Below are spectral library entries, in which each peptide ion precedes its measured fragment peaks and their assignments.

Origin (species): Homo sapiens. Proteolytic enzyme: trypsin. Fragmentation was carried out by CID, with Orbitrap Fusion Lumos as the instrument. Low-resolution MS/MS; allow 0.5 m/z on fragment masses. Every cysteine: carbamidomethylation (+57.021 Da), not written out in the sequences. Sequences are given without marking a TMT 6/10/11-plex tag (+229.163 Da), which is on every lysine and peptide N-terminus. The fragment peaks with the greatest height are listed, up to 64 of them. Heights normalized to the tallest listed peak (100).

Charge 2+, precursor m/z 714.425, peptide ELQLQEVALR
230.14	11	?
271.15	5	y(2)-NH3
331.24	15	a(1)
342.23	6	y(3)-NH3
357.18	7	?
359.23	46	y(3) or b(1)
376.23	11	?
421.18	5	?
444.34	7	a(2)
453.72	6	?
458.30	50	y(4)
472.31	23	b(2)
485.74	25	?
489.34	7	?
499.23	8	?
515.29	10	?
534.93	29	?
546.48	5	?
572.27	6	a(3)
573.61	5	?
587.33	11	y(5)
600.38	75	b(3)
608.26	8	?
616.30	11	?
638.22	8	?
644.83	10	?
660.85	7	?
682.59	4	?
685.48	10	a(4)
693.44	10	?
694.52	4	?
696.45	5	b(4)-NH3
697.48	10	y(6)-H2O
698.27	7	?
702.60	6	?
705.66	47	parent-H2O++
707.25	4	?
755.26	4	?
767.85	8	?
789.86	4	?
818.40	9	?
828.51	32	y(7)
841.51	29	b(5)
854.42	6	?
883.90	15	?
911.38	16	?
938.52	4	y(8)-H2O
939.55	7	y(8)-NH3
942.49	6	a(6)
956.56	40	y(8)
970.56	85	b(6)
1068.57	6	?
1069.60	100	y(9)
1070.55	7	y(9) M+1
1074.38	5	?
1140.62	43	b(8)
1198.65	18	?
1252.67	4	?
1253.72	29	b(9)
1269.64	40	?
1270.67	39	?
1271.69	20	?
1272.68	32	?
1273.65	31	?
Estimated confidence: 0.99

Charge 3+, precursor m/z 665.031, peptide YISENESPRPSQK
230.19	9	?
344.95	3	?
365.24	4	a(1)
376.33	6	y(1)
393.29	9	b(1)
463.02	6	?
471.58	10	y(6)++
473.39	3	?
500.19	4	?
506.24	13	b(2)
507.29	4	b(2) M+1
515.07	85	y(7)++
515.92	7	?
517.23	4	?
579.60	3	?
591.39	4	y(3)
593.25	7	?
622.19	5	?
627.68	3	?
633.42	5	?
635.17	3	?
636.62	28	y(9)++
637.47	4	?
639.90	5	?
643.85	3	?
645.67	5	?
647.28	5	?
649.60	3	?
651.27	3	?
653.28	3	?
653.92	14	?
655.42	12	?
656.37	4	?
659.45	16	?
688.46	26	y(4)
689.44	16	?
722.38	9	b(4)
723.40	7	?
739.49	5	?
744.34	6	y(11)++
744.97	18	?
761.53	3	?
800.81	4	?
801.47	27	?
809.76	4	?
818.84	11	?
836.49	5	b(5)
837.51	3	b(5) M+1
874.51	3	?
883.09	25	?
910.16	14	?
910.96	3	?
911.60	8	?
918.78	100	?
919.73	64	?
920.55	43	?
924.53	4	y(6)-NH3
925.57	4	?
937.42	3	?
938.38	3	?
965.49	23	b(6)
966.44	23	?
1052.50	7	b(7)
1053.50	8	?
Estimated confidence: 0.99

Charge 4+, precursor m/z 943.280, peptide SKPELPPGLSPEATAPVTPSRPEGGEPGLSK
450.81	8	b(4)++
452.18	4	?
507.40	11	b(5)++
555.92	8	b(6)++
633.02	11	b(8)++
674.49	3	b(2)
675.63	3	?
689.66	15	b(9)++
713.31	3	?
719.14	3	?
722.59	3	?
724.11	8	?
730.45	7	y(5)
731.46	3	y(5) M+1
733.13	29	b(10)++
769.72	6	?
770.55	5	?
771.69	4	?
821.15	4	?
830.53	2	?
846.28	9	b(12)++
881.77	9	b(13)++ or y(25)-H2O+++
900.48	5	b(4)
901.38	3	b(4) M+1
903.57	2	?
910.39	3	?
913.99	3	?
914.64	2	?
919.32	100	y(16)++
920.32	52	?
923.26	7	?
932.49	3	?
954.62	10	y(17)++
955.38	3	?
958.78	7	?
967.77	8	b(15)++
985.66	3	?
1005.25	14	y(18)++
1013.65	25	b(5)
1014.60	15	b(5) M+1
1040.77	11	y(19)++
1041.64	2	?
1105.31	3	y(20)++
1144.84	2	?
1153.85	56	y(21)++
1154.63	10	?
1197.39	23	y(22)++
1198.23	2	?
1199.70	2	y(10)
1205.10	7	?
1206.11	5	?
1254.09	3	?
1282.96	3	?
1287.68	4	?
1330.93	12	y(25)++
1331.72	6	?
1370.56	2	?
1377.89	6	b(9)
1379.03	7	?
1379.80	12	?
1436.04	5	y(27)++
1446.83	2	b(10)-H2O
1464.85	7	b(10)
1465.95	8	b(10) M+1
Estimated confidence: 0.99

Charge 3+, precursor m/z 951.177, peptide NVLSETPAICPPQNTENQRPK
344.14	5	b(1)
415.31	5	a(2)
436.19	3	y(5)++
443.27	9	b(2)
473.27	9	y(2)
556.38	15	b(3)
557.31	4	b(3) M+1
643.46	6	b(4)
721.09	8	y(10)++
752.62	4	?
760.78	10	?
761.49	9	?
769.65	100	y(11)++
770.36	11	?
772.45	16	b(5)
773.36	7	b(5) M+1
829.45	4	?
841.03	10	?
845.67	4	?
849.65	38	y(12)++
850.31	8	?
855.47	5	b(6)-H2O
871.51	4	y(5)
873.46	38	b(6)
874.42	17	b(6) M+1
906.54	8	?
931.07	4	?
937.03	5	?
981.58	5	?
990.33	34	y(15)++
991.04	5	b(16)++
1040.91	18	y(16)++
1041.58	18	b(8)
1042.58	7	b(8) M+1
1105.42	6	?
1126.70	4	a(9)
1148.96	19	y(18)++
1154.60	17	b(9)
1155.64	14	b(9) M+1
1190.40	10	b(19)++
1205.45	13	y(19)++
1206.19	4	?
1215.63	4	y(8)
1216.66	5	?
1223.64	6	?
1224.70	5	?
1255.12	9	y(20)++
1312.08	5	?
1314.65	25	b(10)
1315.67	19	b(10) M+1
1339.93	4	?
1340.68	4	?
1347.58	7	?
1348.34	13	?
1349.39	9	?
1440.77	8	y(10)
1441.74	8	y(10) M+1
1520.74	4	y(11)-NH3
1521.75	4	y(11)-NH3 M+1
1537.79	25	y(11)
1538.79	32	?
1539.84	5	?
1697.82	6	y(12)
1698.82	7	y(12) M+1
Estimated confidence: 0.99

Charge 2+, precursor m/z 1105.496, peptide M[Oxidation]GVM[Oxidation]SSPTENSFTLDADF
455.15	13	?
467.10	9	y(4)
516.21	6	b(3)-NH3
533.24	12	b(3)
568.17	6	?
580.23	6	y(5)
680.27	15	b(4)
681.25	24	y(6)
682.86	7	?
691.91	7	?
756.41	11	?
765.30	6	?
767.32	13	b(5)
790.37	6	?
798.05	14	?
806.92	27	?
809.38	11	?
815.86	9	?
828.36	9	y(7)
854.41	100	b(6)
863.35	59	?
864.28	8	?
872.44	8	?
911.93	5	?
915.41	9	y(8)
920.96	15	?
923.40	12	a(7)
929.89	11	?
947.51	5	?
956.43	14	?
965.43	30	?
1004.54	6	?
1005.35	8	?
1009.50	5	?
1013.97	17	?
1022.84	10	?
1029.40	17	y(9)
1038.53	6	?
1052.40	12	b(8)
1076.39	8	?
1078.73	6	?
1080.98	5	?
1087.64	13	?
1158.41	8	y(10)
1181.49	46	b(9)
1191.41	11	?
1201.49	10	?
1272.52	8	?
1295.54	25	b(10)
1307.64	5	?
1338.52	8	y(12)-H2O
1356.50	56	y(12)
1357.47	4	y(12) M+1
1382.48	25	b(11)
1400.55	6	?
1443.52	9	y(13)
1511.58	5	b(12)-H2O
1512.48	6	?
1529.54	85	b(12)
1530.53	11	?
1630.61	25	b(13)
1677.62	9	y(15)
1743.67	42	b(14)
1858.76	6	b(15)
Estimated confidence: 0.99

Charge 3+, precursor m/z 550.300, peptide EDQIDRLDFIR
175.13	9	y(1)
359.23	7	b(1)
376.30	18	?
401.61	7	?
402.28	6	?
410.31	53	y(6)++
435.25	51	y(3)
436.25	5	y(3) M+1
473.35	5	?
474.28	66	b(2)
475.21	9	b(2) M+1
478.31	6	?
479.44	6	?
490.37	5	?
491.23	5	?
493.88	13	b(6)++
497.20	5	?
500.23	8	?
504.94	14	?
506.09	10	?
508.94	23	?
514.92	34	?
516.10	5	?
519.81	8	?
520.70	5	?
523.36	8	?
524.32	7	?
525.66	11	?
528.55	9	?
529.63	18	?
530.46	10	?
532.31	9	y(4)-H2O
533.40	9	?
534.40	27	?
535.67	21	?
536.42	6	?
538.39	19	?
539.31	10	?
540.33	52	?
541.35	15	?
542.32	5	?
544.31	28	parent-H2O+++
578.64	6	?
579.50	19	y(9)-H2O++
588.40	100	y(9)++
602.29	14	b(3)
607.88	98	b(8)++
609.18	5	?
614.87	6	?
623.81	24	?
628.39	6	?
637.46	9	?
645.73	10	y(10)++
663.32	11	y(5)
681.42	47	b(9)++
715.39	7	b(4)
723.95	17	?
737.98	47	b(10)++
741.37	5	?
746.09	23	?
747.09	22	?
748.02	9	?
830.39	26	b(5)
917.48	5	y(7)-NH3
Estimated confidence: 0.99